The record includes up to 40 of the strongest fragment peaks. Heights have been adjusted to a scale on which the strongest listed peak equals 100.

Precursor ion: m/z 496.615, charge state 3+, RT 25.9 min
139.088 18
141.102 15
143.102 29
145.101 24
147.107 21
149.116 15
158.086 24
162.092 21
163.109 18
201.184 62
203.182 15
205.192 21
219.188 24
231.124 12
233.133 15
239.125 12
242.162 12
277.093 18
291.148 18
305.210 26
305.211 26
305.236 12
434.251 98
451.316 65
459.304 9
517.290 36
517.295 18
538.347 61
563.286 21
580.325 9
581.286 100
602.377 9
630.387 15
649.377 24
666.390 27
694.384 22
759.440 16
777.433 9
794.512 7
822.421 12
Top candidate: [iTRAQ8plex]-EM[Oxidation]LQQSK[iTRAQ8plex], probability 99%
Molecular formula: C49[13C]14H110N16[15N]2O20S; Share of listed intensity explained: 43%; Backbone bonds with an ion: 5 of 6; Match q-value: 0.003; Observed mass: 1486.823 Da; Residues the ladder does not order: L3-Q4
Peak labels:
139.088 18 n/a
141.102 15 n/a
143.102 29 n/a
145.101 24 n/a
147.107 21 n/a
149.116 15 n/a
158.086 24 n/a
162.092 21 n/a
163.109 18 n/a
201.184 62 n/a
203.182 15 n/a
205.192 21 n/a
219.188 24 n/a
231.124 12 n/a
233.133 15 n/a
239.125 12 n/a
242.162 12 n/a
277.093 18 n/a
291.148 18 n/a
305.210 26 n/a
305.211 26 whole tag
305.236 12 n/a
434.251 98 b(1)
451.316 65 y(1)
459.304 9 n/a
517.290 36 b(2)-CH4SO
517.295 18 n/a
538.347 61 y(2)
563.286 21 n/a
580.325 9 n/a
581.286 100 b(2)
602.377 9 n/a
630.387 15 n/a
649.377 24 y(3)-NH3
666.390 27 n/a
694.384 22 n/a
759.440 16 n/a
777.433 9 y(4)-NH3
794.512 7 n/a
822.421 12 b(4)

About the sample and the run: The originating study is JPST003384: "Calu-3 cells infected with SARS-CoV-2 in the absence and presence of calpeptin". Sample species: Homo sapiens. Sample conditions: strain: Calu-3; material: cells. The peptides come from proteins digested with trypsin. Measured on TripleTOF 5600.